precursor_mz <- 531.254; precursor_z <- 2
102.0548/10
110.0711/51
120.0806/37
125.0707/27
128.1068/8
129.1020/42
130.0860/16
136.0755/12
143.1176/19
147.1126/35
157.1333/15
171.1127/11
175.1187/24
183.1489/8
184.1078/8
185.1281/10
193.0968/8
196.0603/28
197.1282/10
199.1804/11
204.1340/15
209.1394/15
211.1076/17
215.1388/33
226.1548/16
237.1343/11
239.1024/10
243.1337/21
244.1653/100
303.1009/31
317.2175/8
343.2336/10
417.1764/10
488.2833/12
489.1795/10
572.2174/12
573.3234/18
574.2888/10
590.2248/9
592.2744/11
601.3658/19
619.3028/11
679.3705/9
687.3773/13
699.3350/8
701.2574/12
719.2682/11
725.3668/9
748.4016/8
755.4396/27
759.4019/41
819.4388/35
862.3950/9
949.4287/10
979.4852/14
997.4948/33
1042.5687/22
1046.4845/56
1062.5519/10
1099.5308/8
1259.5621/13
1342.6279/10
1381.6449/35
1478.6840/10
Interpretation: [+42.0106]-EMWTEVPK
Match probability: 90%
Close rivals: none close
Elemental formula: C48H72N10O15S
Matched intensity: 32%
Backbone bonds with an ion: 6 of 7
Precursor neutral mass: 1060.493 Da
Order not shown by the fragments: E1-M2
Interpreted peaks: 147.1126 [y1], 244.1653 [y2], 343.2336 [y3], 573.3234 [y5], 759.4019 [y6], 303.1009 [b2], 489.1795 [b3], 590.2248 [b4], 719.2682 [b5], 129.1020 [y1-H2O], 130.0860 [y1-NH3], 226.1548 [y2-H2O], 572.2174 [b4-H2O], 701.2574 [b5-H2O], 417.1764 [WTE internal], 102.0548 [imm(E)]

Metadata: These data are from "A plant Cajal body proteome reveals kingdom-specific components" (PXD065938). Species: Nicotiana benthamiana. Sample conditions: material: leaf nuclear fractions and isolated Cajal bodies; extract: fluorescence-activated sorted nuclei and particles, crosslink reversed; method: label-free, Orbitrap Exploris 480, top20 HCD; pooled peak list. The digest was prepared with trypsin. The peak lists were processed by MaxQuant, which moves fragments of known charge to their 1+ m/z.